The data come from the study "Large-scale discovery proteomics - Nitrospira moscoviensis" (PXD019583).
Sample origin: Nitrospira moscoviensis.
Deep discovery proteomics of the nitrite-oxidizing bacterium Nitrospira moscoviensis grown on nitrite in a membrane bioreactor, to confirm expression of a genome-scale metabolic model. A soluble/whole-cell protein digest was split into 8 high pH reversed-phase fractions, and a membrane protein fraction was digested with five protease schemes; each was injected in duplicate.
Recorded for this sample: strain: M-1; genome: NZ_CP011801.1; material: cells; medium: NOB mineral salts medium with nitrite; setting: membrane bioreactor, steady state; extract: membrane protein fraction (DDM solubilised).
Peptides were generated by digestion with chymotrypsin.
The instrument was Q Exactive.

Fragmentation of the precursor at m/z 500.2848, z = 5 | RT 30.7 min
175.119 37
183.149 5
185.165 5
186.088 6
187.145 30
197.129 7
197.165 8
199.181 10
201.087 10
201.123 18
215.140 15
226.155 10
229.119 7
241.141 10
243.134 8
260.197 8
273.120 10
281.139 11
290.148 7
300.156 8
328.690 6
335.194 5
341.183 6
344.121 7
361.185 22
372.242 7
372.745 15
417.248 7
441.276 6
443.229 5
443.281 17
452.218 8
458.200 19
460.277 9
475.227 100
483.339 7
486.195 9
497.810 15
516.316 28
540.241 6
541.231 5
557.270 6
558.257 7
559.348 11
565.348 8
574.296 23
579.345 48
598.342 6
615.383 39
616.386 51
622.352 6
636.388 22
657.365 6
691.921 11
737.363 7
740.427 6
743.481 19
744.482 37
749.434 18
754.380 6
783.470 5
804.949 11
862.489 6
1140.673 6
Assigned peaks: 175.119 = y1, 273.120 = y2-17, 290.148 = y2, 300.156 = internal-DLA, 335.194 = b5^2+, 341.183 = internal-PKD, 361.185 = y3, 441.276 = b7^2+, 458.200 = y4-17, 475.227 = y4, 497.810 = b8^2+, 557.270 = y5-17, 574.296 = y5, 579.345 = b9^2+, 691.921 = b11^2+, 740.427 = b12-18^2+, 749.434 = b12^2+
Best match: NRRIEIVLYPKDLAEIVNADR
Confidence in the match: 99%
Formula: C110H185N33O33
Monoisotopic mass: 2496.3813 Da
Backbone bonds with an ion: 11 of 20
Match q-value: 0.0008
Source protein: OmpA-like domain-containing protein (NITMOv2_2507, A0A0K2GD97)
Position in protein: 493-513
Observed mass: 2496.388 Da